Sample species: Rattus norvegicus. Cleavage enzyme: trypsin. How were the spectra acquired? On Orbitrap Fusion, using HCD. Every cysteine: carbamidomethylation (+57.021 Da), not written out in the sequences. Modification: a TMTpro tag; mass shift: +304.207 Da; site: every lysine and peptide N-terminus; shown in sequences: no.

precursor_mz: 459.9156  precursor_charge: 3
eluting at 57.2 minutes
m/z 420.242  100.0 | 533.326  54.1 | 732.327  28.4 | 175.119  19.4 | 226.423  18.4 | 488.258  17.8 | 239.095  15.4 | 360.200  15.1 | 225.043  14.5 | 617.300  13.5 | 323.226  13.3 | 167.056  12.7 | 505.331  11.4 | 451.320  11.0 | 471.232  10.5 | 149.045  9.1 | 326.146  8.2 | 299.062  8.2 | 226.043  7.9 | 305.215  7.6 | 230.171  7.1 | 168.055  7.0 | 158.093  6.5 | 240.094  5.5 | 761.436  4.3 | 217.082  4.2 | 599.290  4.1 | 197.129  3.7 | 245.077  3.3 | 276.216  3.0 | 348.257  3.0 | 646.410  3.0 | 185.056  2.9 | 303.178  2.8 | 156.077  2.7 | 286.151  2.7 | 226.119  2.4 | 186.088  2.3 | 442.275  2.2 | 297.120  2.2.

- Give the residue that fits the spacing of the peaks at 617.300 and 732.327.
  The gap comes to 115.027. The residue that fits is aspartate (D), residue mass 115.027.

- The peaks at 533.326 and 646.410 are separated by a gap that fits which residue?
  The distance between the peaks is 113.084, which fits the residue mass of leucine or isoleucine (L/I), 113.084.

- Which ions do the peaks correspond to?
  175.12 [y1], 303.18 [y2], 360.20 [y3], 488.26 [y4], 617.30 [y5], 732.33 [y6], 420.24 [b1], 533.33 [b2], 646.41 [b3], 761.44 [b4], 158.09 [y1-17], 286.15 [y2-17], 471.23 [y4-17], 599.29 [y5-18], 505.33 [a2], 186.09 [internal-QG], 217.08 [internal-DE-28], 245.08 [internal-DE], 305.22 [intact tag]

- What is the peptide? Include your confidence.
  DIIDEQGQR
Confidence: very high

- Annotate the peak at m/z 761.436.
  The signal at m/z 761.436 corresponds to b4, namely the first 4 residues (DIID), charge 1+.

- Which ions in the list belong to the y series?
  y1, y2, y3, y4, y5 and y6.